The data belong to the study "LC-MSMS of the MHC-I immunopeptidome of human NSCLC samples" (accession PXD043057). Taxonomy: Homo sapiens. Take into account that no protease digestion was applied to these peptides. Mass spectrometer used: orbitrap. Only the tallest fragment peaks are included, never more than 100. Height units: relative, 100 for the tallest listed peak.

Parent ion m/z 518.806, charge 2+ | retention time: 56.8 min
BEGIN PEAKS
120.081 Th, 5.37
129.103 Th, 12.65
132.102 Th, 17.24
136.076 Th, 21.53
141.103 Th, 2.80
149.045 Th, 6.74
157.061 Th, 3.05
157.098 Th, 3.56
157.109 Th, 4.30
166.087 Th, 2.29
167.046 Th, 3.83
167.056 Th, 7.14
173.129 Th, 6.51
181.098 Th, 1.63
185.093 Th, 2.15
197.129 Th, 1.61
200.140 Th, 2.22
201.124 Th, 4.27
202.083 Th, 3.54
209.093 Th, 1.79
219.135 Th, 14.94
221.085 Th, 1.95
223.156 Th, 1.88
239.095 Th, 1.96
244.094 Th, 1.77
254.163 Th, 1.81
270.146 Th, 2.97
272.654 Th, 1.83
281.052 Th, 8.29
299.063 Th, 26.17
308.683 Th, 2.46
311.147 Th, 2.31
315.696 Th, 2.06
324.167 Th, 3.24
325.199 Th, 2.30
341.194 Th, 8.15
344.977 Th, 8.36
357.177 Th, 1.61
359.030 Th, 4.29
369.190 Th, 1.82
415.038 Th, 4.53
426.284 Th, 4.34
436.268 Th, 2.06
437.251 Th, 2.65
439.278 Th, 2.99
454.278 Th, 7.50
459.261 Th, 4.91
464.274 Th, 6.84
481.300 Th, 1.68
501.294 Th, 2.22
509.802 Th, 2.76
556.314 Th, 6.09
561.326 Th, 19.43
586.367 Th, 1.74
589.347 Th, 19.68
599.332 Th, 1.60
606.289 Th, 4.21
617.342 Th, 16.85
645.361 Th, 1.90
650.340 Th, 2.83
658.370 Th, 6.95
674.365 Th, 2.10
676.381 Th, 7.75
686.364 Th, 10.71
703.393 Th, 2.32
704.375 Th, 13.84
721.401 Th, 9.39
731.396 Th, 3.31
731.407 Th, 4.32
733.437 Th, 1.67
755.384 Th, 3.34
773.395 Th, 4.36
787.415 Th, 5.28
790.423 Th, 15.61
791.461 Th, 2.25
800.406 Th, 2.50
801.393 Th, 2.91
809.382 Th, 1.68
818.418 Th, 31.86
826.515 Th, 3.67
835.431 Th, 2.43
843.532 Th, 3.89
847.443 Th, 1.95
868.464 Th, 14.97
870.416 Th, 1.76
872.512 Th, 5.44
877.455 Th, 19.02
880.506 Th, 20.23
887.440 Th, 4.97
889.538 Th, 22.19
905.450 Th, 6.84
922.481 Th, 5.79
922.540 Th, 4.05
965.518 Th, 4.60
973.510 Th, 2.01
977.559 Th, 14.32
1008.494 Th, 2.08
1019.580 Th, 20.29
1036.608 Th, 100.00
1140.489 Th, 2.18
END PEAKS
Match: RPARPPPVF (0.90)
Monoisotopic mass: 1035.5978 Da; Protein: Maestro heat-like repeat-containing protein family member 6 (MROH6, A6NGR9); Protein positions: 689-697; Taxon: Homo sapiens
Labelled peaks:
immonium F	120.081
y1	166.087
b2	254.163
b3	325.199
b8++	436.268
y4	459.261
b4-NH3	464.274
b4	481.300
p-H2O++	509.802
y5	556.314
b5-NH3	561.326
y8	880.506
p	1036.608